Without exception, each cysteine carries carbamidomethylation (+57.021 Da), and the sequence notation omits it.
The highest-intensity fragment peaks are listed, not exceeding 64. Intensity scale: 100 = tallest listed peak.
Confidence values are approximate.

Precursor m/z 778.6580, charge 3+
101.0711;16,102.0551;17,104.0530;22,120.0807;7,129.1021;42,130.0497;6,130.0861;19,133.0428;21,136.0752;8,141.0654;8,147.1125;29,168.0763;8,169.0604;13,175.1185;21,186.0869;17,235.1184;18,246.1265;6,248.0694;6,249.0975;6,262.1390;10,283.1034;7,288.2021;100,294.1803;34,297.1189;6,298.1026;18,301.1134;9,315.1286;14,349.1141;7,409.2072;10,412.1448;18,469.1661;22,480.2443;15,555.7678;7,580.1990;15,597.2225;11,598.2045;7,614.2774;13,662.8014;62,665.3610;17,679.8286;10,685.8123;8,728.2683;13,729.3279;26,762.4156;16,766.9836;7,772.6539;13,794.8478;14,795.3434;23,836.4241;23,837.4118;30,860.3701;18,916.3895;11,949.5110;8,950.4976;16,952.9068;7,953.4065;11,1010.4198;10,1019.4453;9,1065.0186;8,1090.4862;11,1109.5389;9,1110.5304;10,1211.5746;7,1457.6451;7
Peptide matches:
1. QGEN(deam)GQMMSCTCLGNGKGEFK (prob. 0.60)
2. QGENGQ(deam)MMSCTCLGNGKGEFK (prob. 0.35)
Same sequence; the site is what is uncertain.
Protein match: Fibronectin (FN1, P02751)
Protein positions: 2358-2378
Precursor neutral mass: 2332.952 Da
Identified fragments (first sequence):
101.0711 → a1
102.0551 → imm E
104.0530 → imm M
120.0807 → imm F
129.1021 → y1-H2O
130.0861 → y1-NH3
133.0428 → imm C(cam)
147.1125 → y1
168.0763 → b2-H2O
169.0604 → b2-NH3
186.0869 → b2
248.0694 → internal SC
294.1803 → y2
297.1189 → b3-H2O
298.1026 → b3-NH3
301.1134 → internal N(deam)GQ
315.1286 → b3
349.1141 → internal SCT
412.1448 → b4-H2O
469.1661 → b5-H2O
480.2443 → y4
597.2225 → b6-H2O
598.2045 → b6-NH3
665.3610 → y6
685.8123 → y12++
728.2683 → b7-H2O
729.3279 → y13++
772.6539 → precursor-H2O+++
794.8478 → y14++
795.3434 → y14++ isotope
836.4241 → y8
860.3701 → y15++
949.5110 → y9
952.9068 → y17++
953.4065 → y17++ isotope
1010.4198 → y18++
1109.5389 → y10
1457.6451 → y13

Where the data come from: Sample organism: Homo sapiens. The proteins were cleaved with trypsin. These are HCD spectra.